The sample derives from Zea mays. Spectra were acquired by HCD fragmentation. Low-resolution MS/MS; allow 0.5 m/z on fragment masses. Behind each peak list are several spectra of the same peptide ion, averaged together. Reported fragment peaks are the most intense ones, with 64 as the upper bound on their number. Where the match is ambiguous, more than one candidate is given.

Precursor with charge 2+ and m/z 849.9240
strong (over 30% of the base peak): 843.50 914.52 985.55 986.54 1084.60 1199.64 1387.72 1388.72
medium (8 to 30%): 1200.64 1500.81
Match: VVIGMDVAASEFFGEK
Estimated probability: 90%
Other possibilities: none found
Chemical formula: C77H119N17O24S
Theoretical neutral mass: 1697.8335 Da
Share of listed intensity explained: 100%
Backbone bonds with an ion: 7 of 15
Organism: Zea mays
Identified fragments: 985.55 is y9, 914.52 is y8, 1387.72 is y13, 1199.64 is y11, 843.50 is y7, 986.54 is y9 M+1, 1388.72 is y13 M+1, 1084.60 is y10, 1200.64 is y11 M+1, 1500.81 is y14